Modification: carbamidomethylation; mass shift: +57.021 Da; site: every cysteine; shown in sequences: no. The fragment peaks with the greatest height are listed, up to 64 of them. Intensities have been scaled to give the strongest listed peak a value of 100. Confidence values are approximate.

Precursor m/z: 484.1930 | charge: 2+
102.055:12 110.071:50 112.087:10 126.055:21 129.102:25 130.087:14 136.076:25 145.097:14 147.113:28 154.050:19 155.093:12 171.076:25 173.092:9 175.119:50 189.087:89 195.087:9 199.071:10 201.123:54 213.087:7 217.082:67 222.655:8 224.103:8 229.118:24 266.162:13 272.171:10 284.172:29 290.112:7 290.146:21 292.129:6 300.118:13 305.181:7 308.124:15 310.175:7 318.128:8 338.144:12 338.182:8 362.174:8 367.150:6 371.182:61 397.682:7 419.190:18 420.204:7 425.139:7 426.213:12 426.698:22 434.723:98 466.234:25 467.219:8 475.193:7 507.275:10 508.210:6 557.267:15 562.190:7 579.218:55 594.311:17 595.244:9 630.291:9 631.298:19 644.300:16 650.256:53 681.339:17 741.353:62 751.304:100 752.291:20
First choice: SETACEDR
Confidence: firm
PTMs: only the fixed ones; Chemical formula: C35H58N12O18S; Monoisotopic mass: 966.3713 Da; Matched intensity: 37%; Cleavages seen: 6 of 7; Source protein: Uridine-cytidine kinase-like 1 (UCKL1, Q9NWZ5); Order taken from the database: S1-E2
Matched peaks: Imm-E at 102.06, Imm-R-NH3 at 112.09, y1 at 175.12, a2 at 189.09, b2-H2O at 199.07, b2 at 217.08, y4++ at 290.11, y2 at 290.15, b3-H2O at 300.12, b3 at 318.13, y6-H2O++ at 367.15, y3 at 419.19, parent-H2O++ at 475.19, y4-NH3 at 562.19, y4 at 579.22, y5 at 650.26, y6 at 751.30

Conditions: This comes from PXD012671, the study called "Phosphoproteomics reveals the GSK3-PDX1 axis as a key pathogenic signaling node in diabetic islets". Species listed for the study: Homo sapiens and Mus musculus. Conditions of this sample: material: pancreatic islets. The protease here was trypsin. How were the spectra acquired? On Q Exactive, using HCD.